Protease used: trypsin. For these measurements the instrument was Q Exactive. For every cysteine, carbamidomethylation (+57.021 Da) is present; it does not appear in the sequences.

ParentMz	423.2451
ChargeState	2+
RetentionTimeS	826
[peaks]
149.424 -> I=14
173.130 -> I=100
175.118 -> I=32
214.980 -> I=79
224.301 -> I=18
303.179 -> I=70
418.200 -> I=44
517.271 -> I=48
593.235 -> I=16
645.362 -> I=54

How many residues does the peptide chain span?
It has 8 residues.

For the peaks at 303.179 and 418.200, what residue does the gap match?
The distance between the peaks is 115.021, which fits the residue mass of aspartate (D), 115.027.

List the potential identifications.
SLKVDGAR [high, 99%]

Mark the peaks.
175.118 -> y1, 303.179 -> y3, 418.200 -> y4, 517.271 -> y5, 645.362 -> y6, 173.130 -> a2

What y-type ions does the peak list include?
y1, y3, y4, y5 and y6.

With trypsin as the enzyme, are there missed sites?
missed=1; after K3.

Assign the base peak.
The m/z 173.130 peak is a2, meaning the first 2 residues (SL), charge 1+, minus CO.